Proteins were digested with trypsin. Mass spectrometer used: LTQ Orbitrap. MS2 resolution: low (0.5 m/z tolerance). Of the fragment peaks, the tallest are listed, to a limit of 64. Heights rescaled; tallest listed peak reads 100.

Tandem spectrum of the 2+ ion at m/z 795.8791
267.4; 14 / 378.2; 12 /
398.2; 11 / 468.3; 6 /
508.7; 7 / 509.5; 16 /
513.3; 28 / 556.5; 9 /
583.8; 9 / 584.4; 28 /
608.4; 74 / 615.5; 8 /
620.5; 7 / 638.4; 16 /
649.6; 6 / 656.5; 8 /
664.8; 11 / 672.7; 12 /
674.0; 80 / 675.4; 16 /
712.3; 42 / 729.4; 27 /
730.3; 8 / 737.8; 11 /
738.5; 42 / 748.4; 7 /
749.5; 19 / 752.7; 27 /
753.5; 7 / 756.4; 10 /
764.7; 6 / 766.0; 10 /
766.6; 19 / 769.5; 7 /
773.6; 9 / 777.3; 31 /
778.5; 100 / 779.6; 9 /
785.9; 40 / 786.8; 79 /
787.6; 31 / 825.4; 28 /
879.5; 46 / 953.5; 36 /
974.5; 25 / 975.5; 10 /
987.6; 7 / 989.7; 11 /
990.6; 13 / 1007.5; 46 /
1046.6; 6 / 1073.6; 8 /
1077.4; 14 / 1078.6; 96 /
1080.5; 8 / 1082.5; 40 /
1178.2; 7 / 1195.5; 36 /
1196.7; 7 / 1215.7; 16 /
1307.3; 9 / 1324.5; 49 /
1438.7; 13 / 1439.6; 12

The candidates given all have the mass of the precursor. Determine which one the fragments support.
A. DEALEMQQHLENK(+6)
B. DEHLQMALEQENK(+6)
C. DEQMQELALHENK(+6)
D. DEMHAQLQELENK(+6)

Candidate D: DEMHAQLQELENK(+6).

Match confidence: 99%
Fragment ions: 1078.6 y9, 674.0 y11^2, 786.8 p-18^2, 608.4 y10^2, 1324.5 b11, 1007.5 y8, 879.5 y7, 712.3 b6, 738.5 y12^2, 1082.5 b9, 1195.5 b10, 953.5 b8, 825.4 b7, 584.4 b5, 513.3 b4, 729.4 y12-18^2, 749.5 y6-17, 1215.7 y10, 509.5 y4, 638.4 y5, 267.4 y2, 990.6 y8-17, 1438.7 b12, 378.2 y3-18, 1439.6 b12 13C, 989.7 y8-18, 748.4 y6-18, 620.5 y5-18, 468.3 b8-18^2